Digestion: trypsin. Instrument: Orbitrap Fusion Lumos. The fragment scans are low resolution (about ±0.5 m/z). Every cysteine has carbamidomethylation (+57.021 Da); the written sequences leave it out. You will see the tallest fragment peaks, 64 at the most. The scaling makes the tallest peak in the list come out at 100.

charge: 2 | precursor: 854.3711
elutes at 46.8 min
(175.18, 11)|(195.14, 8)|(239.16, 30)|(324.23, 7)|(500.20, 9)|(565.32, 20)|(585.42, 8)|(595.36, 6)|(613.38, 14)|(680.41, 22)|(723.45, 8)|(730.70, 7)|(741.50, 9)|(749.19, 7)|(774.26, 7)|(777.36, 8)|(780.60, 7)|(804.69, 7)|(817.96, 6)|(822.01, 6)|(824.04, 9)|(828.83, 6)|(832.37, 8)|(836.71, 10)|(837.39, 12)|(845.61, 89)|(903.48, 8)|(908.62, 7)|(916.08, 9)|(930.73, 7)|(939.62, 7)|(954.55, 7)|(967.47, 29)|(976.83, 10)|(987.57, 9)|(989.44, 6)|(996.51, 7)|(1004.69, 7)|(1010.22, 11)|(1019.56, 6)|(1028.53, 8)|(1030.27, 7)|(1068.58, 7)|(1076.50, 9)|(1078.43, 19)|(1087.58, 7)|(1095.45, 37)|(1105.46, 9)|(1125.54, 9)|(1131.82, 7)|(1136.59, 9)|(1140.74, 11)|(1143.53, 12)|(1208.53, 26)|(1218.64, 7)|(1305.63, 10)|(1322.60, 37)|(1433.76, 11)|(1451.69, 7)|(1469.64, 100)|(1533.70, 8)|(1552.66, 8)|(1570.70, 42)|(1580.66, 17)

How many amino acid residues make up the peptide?
Number of residues: 14.

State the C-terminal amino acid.
Arginine (R).

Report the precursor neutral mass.
The neutral mass is 1706.728 Da, from (m/z − 1.00728) × 2.

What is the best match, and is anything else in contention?
HTFNIQDGDDFQDR
Match probability: 0.99
Also possible: n/a

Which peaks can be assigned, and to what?
175.18 = y1, 239.16 = b2, 500.20 = b4, 565.32 = y4, 585.42 = a5, 595.36 = b5-H2O, 613.38 = b5, 680.41 = y5, 723.45 = b6-H2O, 741.50 = b6, 777.36 = y6-H2O, 845.61 = precursor-H2O^2, 967.47 = y8, 1028.53 = b9, 1078.43 = y9-NH3, 1095.45 = y9, 1125.54 = b10-H2O, 1143.53 = b10, 1208.53 = y10, 1305.63 = y11-NH3, 1322.60 = y11, 1451.69 = y12-H2O, 1469.64 = y12, 1533.70 = b13, 1552.66 = y13-H2O, 1570.70 = y13

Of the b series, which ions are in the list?
b2, b4, b5, b6, b9, b10 and b13.

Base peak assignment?
You are looking at y12 at m/z 1469.64, which corresponds to the last 12 residues (FNIQDGDDFQDR), charge 1+.